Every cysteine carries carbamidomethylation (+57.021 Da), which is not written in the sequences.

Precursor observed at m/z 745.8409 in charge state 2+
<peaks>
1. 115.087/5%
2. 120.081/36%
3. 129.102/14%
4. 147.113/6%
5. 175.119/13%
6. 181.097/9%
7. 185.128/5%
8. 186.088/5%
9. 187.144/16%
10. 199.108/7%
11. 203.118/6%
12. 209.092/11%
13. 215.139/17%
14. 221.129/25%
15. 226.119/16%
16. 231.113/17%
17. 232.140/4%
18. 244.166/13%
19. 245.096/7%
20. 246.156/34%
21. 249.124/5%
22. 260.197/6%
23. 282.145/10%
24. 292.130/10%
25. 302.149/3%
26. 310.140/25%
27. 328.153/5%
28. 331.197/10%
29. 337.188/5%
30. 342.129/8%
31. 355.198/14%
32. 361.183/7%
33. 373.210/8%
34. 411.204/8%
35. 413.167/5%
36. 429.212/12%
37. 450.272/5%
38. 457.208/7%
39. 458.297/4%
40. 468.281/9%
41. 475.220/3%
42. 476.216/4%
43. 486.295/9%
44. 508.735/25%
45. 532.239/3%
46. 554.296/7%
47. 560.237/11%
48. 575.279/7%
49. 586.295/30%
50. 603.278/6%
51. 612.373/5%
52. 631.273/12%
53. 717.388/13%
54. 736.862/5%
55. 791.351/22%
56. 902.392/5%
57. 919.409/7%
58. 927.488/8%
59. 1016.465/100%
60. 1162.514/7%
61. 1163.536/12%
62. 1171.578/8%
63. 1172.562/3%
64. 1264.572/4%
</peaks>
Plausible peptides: {"EPTFPQSEVDDAR": "confident, 99%"}
Share of listed intensity explained: 53%
Cleavages seen: 9 of 12
Protein match: Peptidase, M16 (Pitrilysin) family (MXAN_3713, Q1D624)
Protein positions: 154-166
Species: Myxococcus xanthus
Neutral mass: 1489.667 Da
What each peak is:
immonium F 120.08
y1 175.12
a2 199.11
b2-H2O 209.09
int. TF-CO 221.13
int. PQ 226.12
int. TF-H2O 231.11
y2 246.16
int. TF 249.12
b3-H2O 310.14
b3 328.15
y3 361.18
b4-H2O 457.21
b4 475.22
y9++ 508.74
y5 575.28
y7 791.35
y8-NH3 902.39
y8 919.41
y9 1016.47
y10 1163.54
y11 1264.57

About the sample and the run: Taxonomy: Myxococcus xanthus DK 1622. The sample: strain: DK1622 derivative. Enzymatic digestion was performed using trypsin. Tandem mass spectra were obtained on Q Exactive.